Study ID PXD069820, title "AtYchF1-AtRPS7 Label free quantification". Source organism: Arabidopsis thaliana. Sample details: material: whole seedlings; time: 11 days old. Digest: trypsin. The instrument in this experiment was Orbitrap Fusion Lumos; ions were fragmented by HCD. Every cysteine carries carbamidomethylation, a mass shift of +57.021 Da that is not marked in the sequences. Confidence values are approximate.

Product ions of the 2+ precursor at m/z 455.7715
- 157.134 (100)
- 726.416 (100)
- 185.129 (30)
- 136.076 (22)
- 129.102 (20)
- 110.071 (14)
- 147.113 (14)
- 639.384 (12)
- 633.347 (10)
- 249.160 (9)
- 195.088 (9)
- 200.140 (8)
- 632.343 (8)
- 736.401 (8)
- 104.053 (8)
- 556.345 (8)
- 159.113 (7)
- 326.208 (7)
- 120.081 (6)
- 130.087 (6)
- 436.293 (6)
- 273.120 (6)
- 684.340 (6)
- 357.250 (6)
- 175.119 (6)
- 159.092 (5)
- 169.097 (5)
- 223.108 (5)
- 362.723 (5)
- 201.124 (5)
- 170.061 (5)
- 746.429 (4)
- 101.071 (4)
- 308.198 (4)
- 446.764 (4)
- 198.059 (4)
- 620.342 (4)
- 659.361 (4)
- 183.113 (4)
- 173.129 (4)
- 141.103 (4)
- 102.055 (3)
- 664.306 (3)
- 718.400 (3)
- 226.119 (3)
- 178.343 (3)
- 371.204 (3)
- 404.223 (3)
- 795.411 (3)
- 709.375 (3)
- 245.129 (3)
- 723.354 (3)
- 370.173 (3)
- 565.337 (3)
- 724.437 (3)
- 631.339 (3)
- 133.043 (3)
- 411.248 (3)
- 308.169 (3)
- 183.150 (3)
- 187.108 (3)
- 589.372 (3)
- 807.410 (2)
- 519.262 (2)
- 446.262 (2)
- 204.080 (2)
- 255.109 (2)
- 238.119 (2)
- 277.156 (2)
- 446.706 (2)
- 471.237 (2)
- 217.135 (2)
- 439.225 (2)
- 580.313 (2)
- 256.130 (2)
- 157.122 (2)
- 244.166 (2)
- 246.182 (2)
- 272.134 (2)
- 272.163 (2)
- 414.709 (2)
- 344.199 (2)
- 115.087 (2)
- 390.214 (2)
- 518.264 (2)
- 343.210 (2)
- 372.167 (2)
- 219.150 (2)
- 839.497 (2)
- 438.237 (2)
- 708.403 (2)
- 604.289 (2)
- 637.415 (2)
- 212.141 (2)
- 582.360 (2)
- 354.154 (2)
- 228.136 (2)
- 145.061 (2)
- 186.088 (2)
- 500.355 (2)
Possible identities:
* ALSGQPPLK - firm, 99%
Modified residues: none; Elemental formula: C41H71N11O12; Theoretical neutral mass: 909.5284 Da; Explained intensity: 55%; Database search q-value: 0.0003; Protein's organism: Arabidopsis thaliana
Fragment assignments:
Imm-Q 101.071
y1-18 129.102
y1-17 130.087
int. SG 145.061
y1 147.113
a2 157.134
int. LS-28 173.129
int. LS-18 183.113
b2 185.129
int. GQ 186.088
int. LS 201.124
int. QP 226.119
a3 244.166
int. SGQ-18 255.109
b3 272.163
int. SGQ 273.120
int. PPL 308.198
y3 357.250
int. SGQP 370.173
y8-18^2 411.248
y4-18 436.293
prec-18^2 446.764
y5-17 565.337
y5 582.360
y6 639.384
y7-18 708.403
y7 726.416
y8 839.497